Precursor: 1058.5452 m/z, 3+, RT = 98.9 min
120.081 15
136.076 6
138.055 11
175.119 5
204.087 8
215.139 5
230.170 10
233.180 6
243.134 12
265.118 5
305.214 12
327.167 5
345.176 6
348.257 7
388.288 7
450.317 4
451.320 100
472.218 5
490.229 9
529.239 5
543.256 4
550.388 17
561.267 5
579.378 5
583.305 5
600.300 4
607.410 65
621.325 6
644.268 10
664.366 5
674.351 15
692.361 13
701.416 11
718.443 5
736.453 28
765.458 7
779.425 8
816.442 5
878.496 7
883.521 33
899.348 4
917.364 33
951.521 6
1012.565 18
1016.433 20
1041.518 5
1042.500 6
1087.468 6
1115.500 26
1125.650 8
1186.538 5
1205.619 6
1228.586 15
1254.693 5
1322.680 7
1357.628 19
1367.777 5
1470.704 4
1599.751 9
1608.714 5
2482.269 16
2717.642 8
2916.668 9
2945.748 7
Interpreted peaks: {"y1 +K(+304.21)": 451.320, "y2 +V": 550.388, "y3 +G": 607.410, "y4 +E": 736.453, "y5 +F": 883.521, "y6 +E": 1012.565, "y7 +L": 1125.650, "y8 +E": 1254.693, "y9 +L": 1367.777, "y20": 2482.269, "b4": 345.176, "b6 +YI": 621.325, "b7 +A": 692.361, "b16": 1608.714, "y4-H2O": 718.443, "b4-H2O": 327.167, "b5-H2O": 490.229, "b7-H2O": 674.351, "a7": 664.366, "int LE-CO": 215.139, "int LE": 243.134, "int TY": 265.118, "int PPGNY": 529.239, "int PPGNYD": 644.268, "imm(F)": 120.081, "imm(Y)": 136.076, "cleaved tag": 305.214}
Interpretation: GSVTYIAPPGNYDASDVVLELEFEGVK(+304.21)
Match confidence: 0.99
Chemical formula: C138[13C]7H222N30[15N]2O47 | Calculated monoisotopic mass: 3172.6141 Da | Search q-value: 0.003 | Stretches of unproven order: G1-T4, Y5-I6, P8-D16

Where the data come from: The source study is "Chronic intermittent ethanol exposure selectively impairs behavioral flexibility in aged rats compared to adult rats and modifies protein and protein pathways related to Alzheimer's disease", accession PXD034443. Sample species: Rattus norvegicus. Sample conditions: material: hippocampus; time: aged (70 weeks old at start); tmt mix: ethanol gavage and water gavage rats; fraction: 16. The digesting enzyme was trypsin. The instrument used was Q Exactive HF.